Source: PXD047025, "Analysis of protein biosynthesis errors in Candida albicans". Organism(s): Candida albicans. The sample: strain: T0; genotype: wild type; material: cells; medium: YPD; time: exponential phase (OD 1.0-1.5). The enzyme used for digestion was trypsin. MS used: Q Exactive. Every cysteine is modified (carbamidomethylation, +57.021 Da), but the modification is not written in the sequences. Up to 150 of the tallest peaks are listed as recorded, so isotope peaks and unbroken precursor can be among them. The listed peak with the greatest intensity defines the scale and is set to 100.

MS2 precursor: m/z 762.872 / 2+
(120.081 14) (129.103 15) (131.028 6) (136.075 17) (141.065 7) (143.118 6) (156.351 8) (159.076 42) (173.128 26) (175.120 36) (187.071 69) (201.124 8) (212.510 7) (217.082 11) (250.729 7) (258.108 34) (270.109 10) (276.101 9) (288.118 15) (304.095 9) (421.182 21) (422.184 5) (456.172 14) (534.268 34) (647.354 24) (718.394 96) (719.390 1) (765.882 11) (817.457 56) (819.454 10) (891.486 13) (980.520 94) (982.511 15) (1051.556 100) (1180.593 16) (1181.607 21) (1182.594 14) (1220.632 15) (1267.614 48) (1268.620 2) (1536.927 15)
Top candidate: DAASEAYVAILMDR (near certain, 99%)
PTMs: none; Elemental formula: C65H105N17O23S; Theoretical neutral mass: 1523.7290 Da; Share of listed intensity explained: 76%; Bonds covered: 11 of 13; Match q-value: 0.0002; Protein: Succinate--CoA ligase [ADP-forming] subunit beta, mitochondrial (LSC2, A0A1D8PTB5); Neutral mass: 1523.729 Da
Peak annotations: y9 1051.556, y6 718.394, y8 980.520, b2 187.071, y7 817.457, y11 1267.614, a2 159.076, y1 175.120, y4 534.268, b3 258.108, y5 647.354, y3 421.182, imm Y 136.075, y10 1180.593, int ASE 288.118, b5-H2O 456.172, int SE 217.082, int ASE-H2O 270.109, y3 isotope 422.184, y11 isotope 1268.620